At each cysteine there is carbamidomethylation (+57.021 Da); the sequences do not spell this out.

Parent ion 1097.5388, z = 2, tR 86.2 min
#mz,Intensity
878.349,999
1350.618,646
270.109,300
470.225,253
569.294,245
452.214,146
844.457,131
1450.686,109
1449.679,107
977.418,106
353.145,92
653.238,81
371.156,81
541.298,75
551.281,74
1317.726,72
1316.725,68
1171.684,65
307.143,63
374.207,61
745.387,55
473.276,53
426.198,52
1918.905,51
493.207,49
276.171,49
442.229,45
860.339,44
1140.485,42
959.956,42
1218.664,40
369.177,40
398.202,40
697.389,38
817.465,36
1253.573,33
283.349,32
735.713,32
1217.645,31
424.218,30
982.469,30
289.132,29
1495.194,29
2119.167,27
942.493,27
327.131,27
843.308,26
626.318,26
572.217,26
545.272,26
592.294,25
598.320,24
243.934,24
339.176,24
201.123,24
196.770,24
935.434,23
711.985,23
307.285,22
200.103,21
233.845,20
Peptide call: FKPGDTVVPLYVPQCGECK
Probability: 99%
Mods: only the fixed ones
Monoisotopic mass: 2193.0598 Da
Error: +1.5 ppm
Matched intensity: 76%
Measured neutral mass: 2193.063 Da
Stretches of unproven order: F1-K2, P3-D5, T6-V7, P13-Q14, G16-E17, C18-K19
What each peak is:
y_2 307.143
y_4 493.207
y_5 653.238
y_7 878.349
y_8 977.418
y_9 1140.485
y_10 1253.573
y_11 1350.618
y_12 1449.679
y_17 1918.905
y_17++ 959.956
b_2 276.171
b_5 545.272
b_7 745.387
b_8 844.457
b_11 1217.645
b_12 1316.725
y_2-H2O 289.132
y_7-H2O 860.339
int(TV) 201.123
int(PGD) 270.109
int(PGDT) 371.156
int(PLY) 374.207
int(KPGD) 398.202
int(PGDTV) 470.225
int(VPLY) 473.276
int(PGDTVV) 569.294
int(PQCGE) 572.217
b_12 13C 1317.726
y_12 13C 1450.686

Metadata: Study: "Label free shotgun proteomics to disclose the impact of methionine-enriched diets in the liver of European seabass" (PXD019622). organism=Dicentrarchus labrax. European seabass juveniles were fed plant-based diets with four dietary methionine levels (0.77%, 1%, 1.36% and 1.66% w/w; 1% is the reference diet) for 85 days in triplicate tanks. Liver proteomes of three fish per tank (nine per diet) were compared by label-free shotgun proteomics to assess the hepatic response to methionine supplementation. Sample details: material: liver; time: 85 days of feeding. Digested with trypsin. MS/MS acquired on Q Exactive.